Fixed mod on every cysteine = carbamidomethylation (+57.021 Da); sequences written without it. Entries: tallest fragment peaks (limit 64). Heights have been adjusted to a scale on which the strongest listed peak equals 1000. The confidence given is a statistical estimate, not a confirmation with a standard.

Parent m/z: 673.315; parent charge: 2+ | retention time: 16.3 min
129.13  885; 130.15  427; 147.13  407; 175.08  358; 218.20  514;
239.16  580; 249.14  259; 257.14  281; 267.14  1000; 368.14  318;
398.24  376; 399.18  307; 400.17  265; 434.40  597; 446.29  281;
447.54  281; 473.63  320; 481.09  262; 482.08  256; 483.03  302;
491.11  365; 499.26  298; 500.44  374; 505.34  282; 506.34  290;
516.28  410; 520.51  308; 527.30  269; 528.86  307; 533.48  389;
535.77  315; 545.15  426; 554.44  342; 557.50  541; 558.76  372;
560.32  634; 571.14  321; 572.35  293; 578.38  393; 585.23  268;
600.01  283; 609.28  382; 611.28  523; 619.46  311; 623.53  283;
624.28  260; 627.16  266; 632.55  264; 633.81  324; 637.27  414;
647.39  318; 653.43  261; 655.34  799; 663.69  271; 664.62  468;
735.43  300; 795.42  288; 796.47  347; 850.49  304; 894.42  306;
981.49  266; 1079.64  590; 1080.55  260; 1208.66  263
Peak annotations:
129.13  y1-H2O
147.13  y1
218.20  y2
239.16  a2
249.14  b2-H2O
267.14  b2
368.14  b3
434.40  y4
500.44  b9++
533.48  y5
611.28  b5
664.62  p-H2O++
735.43  y7
795.42  b7-H2O
850.49  y8
894.42  b8-H2O
981.49  b9-H2O
1079.64  y10
1080.55  y10 iso1
1208.66  y11
First choice: HETQDTTVSEAK
Confidence: 99%
Matched intensity: 37% | Cleavages seen: 10 of 11 | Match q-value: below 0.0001 | Protein: DNA-binding protein Rfx5 (Rfx5, Q9JL61) | Residues: 495-506 | Protein's organism: Mus musculus | Order taken from the database: none

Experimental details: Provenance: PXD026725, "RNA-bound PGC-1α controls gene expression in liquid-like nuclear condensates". The specimen is from Mus musculus. Protease for the digest: trypsin. Low-resolution MS/MS; allow 0.5 m/z on fragment masses.